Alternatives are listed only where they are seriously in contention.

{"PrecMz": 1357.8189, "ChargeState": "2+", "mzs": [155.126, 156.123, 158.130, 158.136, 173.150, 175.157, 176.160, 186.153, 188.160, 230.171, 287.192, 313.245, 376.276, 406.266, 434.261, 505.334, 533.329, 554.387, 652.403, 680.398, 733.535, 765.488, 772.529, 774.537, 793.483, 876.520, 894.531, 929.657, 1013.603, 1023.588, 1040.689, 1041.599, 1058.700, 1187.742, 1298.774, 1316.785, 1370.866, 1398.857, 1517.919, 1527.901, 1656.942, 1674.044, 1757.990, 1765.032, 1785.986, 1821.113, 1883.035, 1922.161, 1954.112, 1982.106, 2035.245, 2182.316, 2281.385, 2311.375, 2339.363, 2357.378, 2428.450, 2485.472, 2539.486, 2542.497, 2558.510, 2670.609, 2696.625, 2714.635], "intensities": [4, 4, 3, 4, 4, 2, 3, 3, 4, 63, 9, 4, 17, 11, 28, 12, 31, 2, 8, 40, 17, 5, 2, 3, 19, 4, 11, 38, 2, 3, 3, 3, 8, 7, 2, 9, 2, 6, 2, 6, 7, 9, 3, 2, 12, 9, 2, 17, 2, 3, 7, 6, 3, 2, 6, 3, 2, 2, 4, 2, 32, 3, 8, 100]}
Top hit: [TMT6plex]-GFVFITFK[TMT6plex]EEEPVK[TMT6plex]K[TMT6plex]
Certainty: 0.99
Mods: a TMT 6/10/11-plex tag on the N-terminus, a TMT 6/10/11-plex tag on K8, a TMT 6/10/11-plex tag on K14 and a TMT 6/10/11-plex tag on K15; Formula: C119[13C]16H212N22[15N]4O31; Intensity explained: 85%; Bonds covered: 14 of 14; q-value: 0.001; Source protein: Heterogeneous nuclear ribonucleoprotein A/B (HNRNPAB, Q99729); Taxon: Homo sapiens; Measured neutral mass: 2713.623 Da; Order not shown by the fragments: none
Assigned peaks:
tag ion 230.171
b1 287.192
y1 376.276
a2 406.266
b2 434.261
a3 505.334
b3 533.329
int PVK[TMT6plex] 554.387
a4 652.403
b4 680.398
y2 733.535
a5 765.488
b5 793.483
b6-18 876.520
b6 894.531
y4 929.657
a7 1013.603
b7-18 1023.588
y5-18 1040.689
b7 1041.599
y5 1058.700
y6 1187.742
y7-18 1298.774
y7 1316.785
a8 1370.866
b8 1398.857
b9 1527.901
b10 1656.942
y8 1674.044
a11 1757.990
b11 1785.986
y9 1821.113
b12 1883.035
y10 1922.161
a13 1954.112
b13 1982.106
y11 2035.245
y12 2182.316
y13 2281.385
a14 2311.375
b14 2339.363
y14 2428.450
precursor 2714.635

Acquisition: Sample species: Homo sapiens. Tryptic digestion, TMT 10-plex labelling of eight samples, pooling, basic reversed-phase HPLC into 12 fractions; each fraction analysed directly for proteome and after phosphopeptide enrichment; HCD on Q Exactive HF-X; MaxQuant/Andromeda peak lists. Recorded for this sample: strain: iPSC line with NKX2-1 GFP and SFTPC tdTomato reporters; material: iPSC-derived alveolar epithelial type 2 cells; genotype: doxycycline-inducible KRAS G12D in AAVS1; extract: whole proteome; tmt mix: doxycycline vs vehicle. Protein cleavage by trypsin. The experiment used Q Exactive HF-X as its mass spectrometer. The software merged each recognised isotope cluster into one peak at charge 1.